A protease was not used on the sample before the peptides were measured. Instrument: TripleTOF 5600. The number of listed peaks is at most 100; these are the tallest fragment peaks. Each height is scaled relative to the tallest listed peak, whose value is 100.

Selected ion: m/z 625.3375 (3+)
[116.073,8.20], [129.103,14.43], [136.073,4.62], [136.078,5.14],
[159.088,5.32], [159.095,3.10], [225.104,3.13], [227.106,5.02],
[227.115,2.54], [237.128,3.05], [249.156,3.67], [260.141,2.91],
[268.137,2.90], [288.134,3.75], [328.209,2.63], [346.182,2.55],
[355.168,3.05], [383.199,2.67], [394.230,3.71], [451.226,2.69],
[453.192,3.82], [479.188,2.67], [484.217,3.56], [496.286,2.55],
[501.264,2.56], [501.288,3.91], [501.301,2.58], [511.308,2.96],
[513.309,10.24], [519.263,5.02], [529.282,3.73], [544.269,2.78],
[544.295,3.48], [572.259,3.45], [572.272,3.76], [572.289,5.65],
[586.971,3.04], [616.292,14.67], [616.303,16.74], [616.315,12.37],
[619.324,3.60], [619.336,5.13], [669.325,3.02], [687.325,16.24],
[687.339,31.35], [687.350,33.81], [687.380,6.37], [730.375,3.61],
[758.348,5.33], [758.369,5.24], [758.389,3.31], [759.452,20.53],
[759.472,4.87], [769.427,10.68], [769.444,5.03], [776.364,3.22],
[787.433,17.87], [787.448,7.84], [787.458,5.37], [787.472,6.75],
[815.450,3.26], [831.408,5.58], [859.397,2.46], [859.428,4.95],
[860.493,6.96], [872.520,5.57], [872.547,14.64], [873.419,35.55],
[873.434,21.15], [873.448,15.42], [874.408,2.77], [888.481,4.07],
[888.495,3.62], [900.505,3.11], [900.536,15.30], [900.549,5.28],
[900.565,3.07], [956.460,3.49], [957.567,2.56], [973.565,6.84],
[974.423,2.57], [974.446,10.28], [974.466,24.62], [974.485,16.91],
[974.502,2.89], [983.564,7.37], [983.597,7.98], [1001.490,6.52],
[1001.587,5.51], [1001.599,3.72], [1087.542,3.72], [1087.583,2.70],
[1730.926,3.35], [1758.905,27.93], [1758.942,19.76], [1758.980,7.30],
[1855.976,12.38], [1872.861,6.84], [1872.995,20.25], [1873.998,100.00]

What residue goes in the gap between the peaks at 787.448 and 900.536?
A residue mass of 113.084, that of leucine or isoleucine (L/I), matches the observed gap of 113.088.

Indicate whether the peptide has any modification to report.
None.

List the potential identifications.
LPREKYLTWASRQEP, probability 99%

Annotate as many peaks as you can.
1873.998 is p; 873.419 is y7; 687.339 is y6; 974.466 is y8; 759.452 is a6; 1758.942 is b14; 616.303 is y5; 900.536 is b7; 872.547 is a7; 116.073 is y1; 787.448 is b6; 983.564 is b8-H2O; 1001.587 is b8; 136.078 is Y immonium; 619.336 is p-H2O³⁺; 769.444 is b6-H2O; 227.106 is y2-H2O; 501.288 is b8²⁺; 529.282 is y4; 1087.542 is y9; 394.230 is b6²⁺; 956.460 is y8-H2O; 1730.926 is a14; 815.450 is b13²⁺; 355.168 is y3-H2O; 669.325 is y6-H2O; 544.269 is y9²⁺; 874.408 is y7 iso1; 383.199 is int(PRE); 501.264 is int(WASR); 496.286 is b4

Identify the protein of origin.
Immunoglobulin alpha-2 heavy chain (P0DOX2), residues 373 to 387; number of other genes with the same peptide: 2.

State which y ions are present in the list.
y1, y4, y5, y6, y7, y8 and y9.

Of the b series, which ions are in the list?
b4, b6, b7, b8, b13 and b14.

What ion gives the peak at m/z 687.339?
The signal at m/z 687.339 is annotated y6: the last 6 residues (ASRQEP), charge 1+.